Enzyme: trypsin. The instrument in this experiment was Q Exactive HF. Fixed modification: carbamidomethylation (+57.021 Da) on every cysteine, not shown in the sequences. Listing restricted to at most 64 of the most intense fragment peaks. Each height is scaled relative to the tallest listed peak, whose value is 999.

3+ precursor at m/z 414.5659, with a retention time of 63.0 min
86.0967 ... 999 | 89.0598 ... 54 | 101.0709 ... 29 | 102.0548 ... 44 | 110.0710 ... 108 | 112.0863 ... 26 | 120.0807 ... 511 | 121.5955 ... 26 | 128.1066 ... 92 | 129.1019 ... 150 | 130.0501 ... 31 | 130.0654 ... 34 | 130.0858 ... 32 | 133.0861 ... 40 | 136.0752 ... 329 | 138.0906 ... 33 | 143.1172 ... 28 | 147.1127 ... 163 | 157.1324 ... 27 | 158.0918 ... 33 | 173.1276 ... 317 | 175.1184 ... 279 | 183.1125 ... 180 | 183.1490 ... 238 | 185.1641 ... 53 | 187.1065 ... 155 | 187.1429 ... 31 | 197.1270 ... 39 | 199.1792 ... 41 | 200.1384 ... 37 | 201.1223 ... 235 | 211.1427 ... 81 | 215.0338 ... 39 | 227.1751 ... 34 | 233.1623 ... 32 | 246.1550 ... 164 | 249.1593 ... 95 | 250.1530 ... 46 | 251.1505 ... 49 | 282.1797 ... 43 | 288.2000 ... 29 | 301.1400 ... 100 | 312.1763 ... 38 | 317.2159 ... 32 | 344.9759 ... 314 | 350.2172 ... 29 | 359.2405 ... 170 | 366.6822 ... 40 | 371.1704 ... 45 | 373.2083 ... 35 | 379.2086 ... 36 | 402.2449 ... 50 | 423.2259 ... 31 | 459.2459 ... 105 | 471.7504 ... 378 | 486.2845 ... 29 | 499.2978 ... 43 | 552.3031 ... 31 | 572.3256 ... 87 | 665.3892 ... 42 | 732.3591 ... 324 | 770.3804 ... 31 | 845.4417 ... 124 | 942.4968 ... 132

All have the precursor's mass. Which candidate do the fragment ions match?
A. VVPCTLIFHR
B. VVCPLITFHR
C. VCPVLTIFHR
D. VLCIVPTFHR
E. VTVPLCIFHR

Answer: E
Ion matches (b and y): 4 for A, 3 for B, 4 for C, 3 for D and 11 for E.

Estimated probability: 99%
Fragment assignments:
86.0967: immonium L/I
120.0807: immonium F
471.7504: y7++
732.3591: y5
173.1276: a2
175.1184: y1
183.1490: int. PL-CO
201.1223: b2
183.1125: b2-H2O
942.4968: y7
845.4417: y6
110.0710: immonium H
459.2459: y3
572.3256: y4
211.1427: int. PL
371.1704: int. PLC
282.1797: b3-H2O
366.6822: y5++
197.1270: int. VP
312.1763: y2
158.0918: y1-NH3
423.2259: y6++
112.0863: immonium R-NH3